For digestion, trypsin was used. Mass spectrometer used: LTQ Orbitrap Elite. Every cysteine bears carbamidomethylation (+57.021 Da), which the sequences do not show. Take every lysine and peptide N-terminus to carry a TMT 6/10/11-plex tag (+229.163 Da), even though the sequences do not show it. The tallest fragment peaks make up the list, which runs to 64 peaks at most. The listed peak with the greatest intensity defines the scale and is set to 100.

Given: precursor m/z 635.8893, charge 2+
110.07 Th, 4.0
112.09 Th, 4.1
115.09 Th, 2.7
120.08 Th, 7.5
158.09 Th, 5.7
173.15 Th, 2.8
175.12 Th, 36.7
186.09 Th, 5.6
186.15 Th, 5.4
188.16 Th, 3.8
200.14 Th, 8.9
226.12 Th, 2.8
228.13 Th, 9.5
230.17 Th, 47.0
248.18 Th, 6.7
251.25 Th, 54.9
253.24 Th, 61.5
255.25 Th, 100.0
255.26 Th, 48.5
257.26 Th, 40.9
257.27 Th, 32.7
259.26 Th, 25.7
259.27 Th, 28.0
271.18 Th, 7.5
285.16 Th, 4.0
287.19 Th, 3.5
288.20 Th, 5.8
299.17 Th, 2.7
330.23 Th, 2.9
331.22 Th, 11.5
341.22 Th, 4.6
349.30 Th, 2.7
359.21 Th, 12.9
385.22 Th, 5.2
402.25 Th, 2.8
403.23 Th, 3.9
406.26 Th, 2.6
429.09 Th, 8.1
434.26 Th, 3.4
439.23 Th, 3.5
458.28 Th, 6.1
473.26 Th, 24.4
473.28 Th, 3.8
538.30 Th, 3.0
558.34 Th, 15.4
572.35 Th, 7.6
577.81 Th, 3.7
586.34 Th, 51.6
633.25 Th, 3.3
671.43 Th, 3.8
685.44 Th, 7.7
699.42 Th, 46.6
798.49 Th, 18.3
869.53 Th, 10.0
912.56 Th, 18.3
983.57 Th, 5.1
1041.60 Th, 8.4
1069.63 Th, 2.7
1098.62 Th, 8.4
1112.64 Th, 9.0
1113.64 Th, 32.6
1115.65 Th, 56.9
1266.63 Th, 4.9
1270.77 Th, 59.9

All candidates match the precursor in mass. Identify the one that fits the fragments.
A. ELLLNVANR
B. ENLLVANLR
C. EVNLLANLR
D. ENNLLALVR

Option B, ENLLVANLR.

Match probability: 0.99
Peaks accounted for:
immonium R-NH3	112.09
y_1-NH3	158.09
y_1	175.12
tag ion	230.17
y_2-NH3	271.18
int(VAN)	285.16
y_2	288.20
int(ANL)	299.17
a_1	331.22
int(NLL)	341.22
b_1	359.21
y_3-NH3	385.22
y_3	402.25
b_2	473.26
y_4	473.28
a_3	558.34
y_5	572.35
b_3	586.34
a_4	671.43
y_6	685.44
b_4	699.42
b_5	798.49
b_6	869.53
y_8	912.56
b_7	983.57
precursor	1270.77